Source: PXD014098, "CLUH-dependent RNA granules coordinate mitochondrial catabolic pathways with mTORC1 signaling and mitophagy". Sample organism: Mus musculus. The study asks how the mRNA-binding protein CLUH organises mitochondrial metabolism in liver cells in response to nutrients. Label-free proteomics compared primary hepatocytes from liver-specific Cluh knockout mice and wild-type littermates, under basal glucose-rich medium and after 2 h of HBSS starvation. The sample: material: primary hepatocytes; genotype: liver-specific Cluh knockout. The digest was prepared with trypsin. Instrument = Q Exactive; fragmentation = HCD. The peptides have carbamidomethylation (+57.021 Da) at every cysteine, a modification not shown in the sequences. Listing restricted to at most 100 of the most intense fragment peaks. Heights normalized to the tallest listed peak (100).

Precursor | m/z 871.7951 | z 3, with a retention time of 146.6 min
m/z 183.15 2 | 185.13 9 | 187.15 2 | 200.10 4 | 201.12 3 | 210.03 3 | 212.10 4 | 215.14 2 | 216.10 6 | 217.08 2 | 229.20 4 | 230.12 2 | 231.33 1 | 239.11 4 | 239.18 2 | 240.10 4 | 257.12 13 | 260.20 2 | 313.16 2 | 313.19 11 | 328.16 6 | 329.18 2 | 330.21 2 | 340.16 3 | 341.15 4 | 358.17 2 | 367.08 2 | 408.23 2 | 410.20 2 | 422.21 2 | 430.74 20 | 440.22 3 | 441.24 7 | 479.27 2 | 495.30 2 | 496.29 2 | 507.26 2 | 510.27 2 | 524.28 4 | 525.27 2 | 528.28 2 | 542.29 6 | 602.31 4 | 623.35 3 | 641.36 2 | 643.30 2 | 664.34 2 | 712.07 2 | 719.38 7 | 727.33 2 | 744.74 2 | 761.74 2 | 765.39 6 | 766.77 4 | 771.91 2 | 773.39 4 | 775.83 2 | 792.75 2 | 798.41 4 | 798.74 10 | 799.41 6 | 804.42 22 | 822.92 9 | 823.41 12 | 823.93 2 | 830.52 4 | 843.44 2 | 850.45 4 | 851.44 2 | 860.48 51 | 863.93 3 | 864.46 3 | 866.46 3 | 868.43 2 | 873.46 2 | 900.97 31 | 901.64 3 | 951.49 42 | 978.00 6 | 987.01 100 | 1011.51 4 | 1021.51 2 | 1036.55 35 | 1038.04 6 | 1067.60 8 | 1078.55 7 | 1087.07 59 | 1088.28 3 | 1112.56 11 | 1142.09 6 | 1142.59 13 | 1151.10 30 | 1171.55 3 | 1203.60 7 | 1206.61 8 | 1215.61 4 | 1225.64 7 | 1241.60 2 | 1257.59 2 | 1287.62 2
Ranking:
* LAQQTVATGVVNIDEVDPEGRFVR, probability 90%
Formula: C113H185N33O38
Monoisotopic mass: 2612.3558 Da
Precursor error: +2.9 ppm
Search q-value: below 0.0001
Precursor neutral mass: 2612.363 Da
Order not shown by the fragments: L1-A2, G9-V10, N12-D14, E15-D17, P18-R24
Labelled peaks: 987.01 -> y18^2+, 1087.07 -> y20^2+, 860.48 -> y7, 951.49 -> y17^2+, 1036.55 -> y19^2+, 900.97 -> y16^2+, 1151.10 -> y21^2+, 430.74 -> y7^2+, 1142.59 -> y21-H2O^2+ M+1, 257.12 -> internal-QQ, 823.41 -> y14^2+ M+1, 313.19 -> b3, 822.92 -> y14^2+, 185.13 -> b2, 1206.61 -> y22-NH3^2+, 1203.60 -> y10, 1078.55 -> y20-NH3^2+, 441.24 -> b4, 1142.09 -> y21-H2O^2+, 542.29 -> b5, 978.00 -> y18-H2O^2+, 328.16 -> internal-AQQ, 212.10 -> internal-QT-H2O, 773.39 -> y13^2+, 200.10 -> internal-AQ, 602.31 -> y10^2+, 524.28 -> b5-H2O, 201.12 -> internal-TV, 623.35 -> b6-H2O, 340.16 -> internal-QQT-H2O, 641.36 -> b6, 843.44 -> y7-NH3, 329.18 -> internal-QTV, 358.17 -> internal-QQT, 230.12 -> internal-QT